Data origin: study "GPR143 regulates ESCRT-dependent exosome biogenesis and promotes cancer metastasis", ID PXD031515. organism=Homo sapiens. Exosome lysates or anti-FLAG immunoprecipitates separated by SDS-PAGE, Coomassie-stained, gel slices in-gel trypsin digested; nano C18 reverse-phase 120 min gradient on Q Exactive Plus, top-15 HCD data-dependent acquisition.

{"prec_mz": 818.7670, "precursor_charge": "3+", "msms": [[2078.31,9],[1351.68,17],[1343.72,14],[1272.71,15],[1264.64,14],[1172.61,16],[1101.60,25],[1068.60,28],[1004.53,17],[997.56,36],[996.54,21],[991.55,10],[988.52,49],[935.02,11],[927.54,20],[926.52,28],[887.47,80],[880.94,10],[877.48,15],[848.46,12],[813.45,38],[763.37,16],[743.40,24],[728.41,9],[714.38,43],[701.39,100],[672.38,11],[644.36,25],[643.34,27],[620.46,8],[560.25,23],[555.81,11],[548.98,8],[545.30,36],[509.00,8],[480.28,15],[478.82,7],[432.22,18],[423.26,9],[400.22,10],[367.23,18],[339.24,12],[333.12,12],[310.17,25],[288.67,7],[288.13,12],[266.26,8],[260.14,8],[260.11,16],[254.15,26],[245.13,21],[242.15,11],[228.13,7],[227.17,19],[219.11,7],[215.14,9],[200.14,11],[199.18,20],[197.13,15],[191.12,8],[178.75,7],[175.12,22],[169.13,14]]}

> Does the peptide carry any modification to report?
Yes. To be listed: carbamidomethylation on C4.

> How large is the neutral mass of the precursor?
The calculation (m/z − 1.00728) × 3 returns 2453.279 Da.

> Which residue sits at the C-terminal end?
R (arginine).

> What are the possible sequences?
LLFC[Carbamidomethyl]ATGLQVSYLTWGVLQER [secure]

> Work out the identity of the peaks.
y1: 175.12
a2: 199.18
b2: 227.17
int C[Carbamidomethyl]AT: 333.12
int TGLQ: 400.22
y3: 432.22
y4: 545.30
y5: 644.36
y6: 701.39
b7: 763.37
y7: 887.47
y8: 988.52
b9: 1004.53
y9: 1101.60
b11-18: 1172.61
y10: 1264.64
y11: 1351.68

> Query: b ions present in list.
b2, b7 and b9.

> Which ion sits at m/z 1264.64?
The identity of the m/z 1264.64 peak is y10: the last 10 residues (YLTWGVLQER), charge 1+.